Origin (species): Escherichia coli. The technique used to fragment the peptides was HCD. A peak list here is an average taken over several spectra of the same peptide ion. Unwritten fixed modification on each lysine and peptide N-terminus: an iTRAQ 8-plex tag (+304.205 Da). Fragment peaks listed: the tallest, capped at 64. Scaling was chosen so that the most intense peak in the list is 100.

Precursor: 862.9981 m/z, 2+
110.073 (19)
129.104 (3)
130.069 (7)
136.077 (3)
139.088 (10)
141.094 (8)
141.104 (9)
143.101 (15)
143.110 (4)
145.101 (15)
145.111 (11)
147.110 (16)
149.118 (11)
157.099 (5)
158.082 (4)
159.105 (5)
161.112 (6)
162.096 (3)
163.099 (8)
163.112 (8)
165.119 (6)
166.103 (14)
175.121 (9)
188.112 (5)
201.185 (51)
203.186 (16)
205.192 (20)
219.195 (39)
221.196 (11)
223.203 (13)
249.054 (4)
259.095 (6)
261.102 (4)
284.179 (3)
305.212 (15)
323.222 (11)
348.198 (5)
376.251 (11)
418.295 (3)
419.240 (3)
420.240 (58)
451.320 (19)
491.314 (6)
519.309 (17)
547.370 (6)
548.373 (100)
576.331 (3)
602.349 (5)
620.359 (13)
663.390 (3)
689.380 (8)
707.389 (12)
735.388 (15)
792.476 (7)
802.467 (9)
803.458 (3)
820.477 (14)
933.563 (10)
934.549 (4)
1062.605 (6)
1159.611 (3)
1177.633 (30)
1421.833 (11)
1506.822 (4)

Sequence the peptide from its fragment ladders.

The precursor, m/z 862.9981 with charge state 2+, has neutral mass 1723.982 Da.

Stepping through the b ions from the N-terminus, beginning from a proton (1.007):
b1 420.240: +419.233 = D with the terminal +304.21
b2 519.309: +99.069 = V
b3 620.359: +101.050 = T
b4 707.389: +87.030 = S
b5 820.477: +113.088 = L/I
b6 933.563: +113.086 = L/I
b7 1062.605: +129.042 = E
b8 1177.633: +115.028 = D
Whole peptide (MH+, less water) minus the last b ion: 529.35 = possibly K(+304.21) + P (order not shown)

The steps fix DVTSLLED(529.35 Da), where a mass stands for residues that they leave open. Mass does not tell L from I, so L stands for either.

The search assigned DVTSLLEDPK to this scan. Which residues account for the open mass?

PK[+304.2054] weighs 529.353, for the gap of 529.35.
The whole peptide comes to 1723.982 Da, against 1723.982 measured.

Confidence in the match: high
Annotation: y2 548.373, b1 420.240, b8 1177.633, y1 451.320, b2 519.309, tag ion 305.212, b5 820.477, b3 620.359, b4 707.389, b6 933.563, b5-H2O 802.467, b4-H2O 689.380, a5 792.476, b7 1062.605, a2 491.314, b3-H2O 602.349, b5-H2O isotope 803.458, b8-H2O 1159.611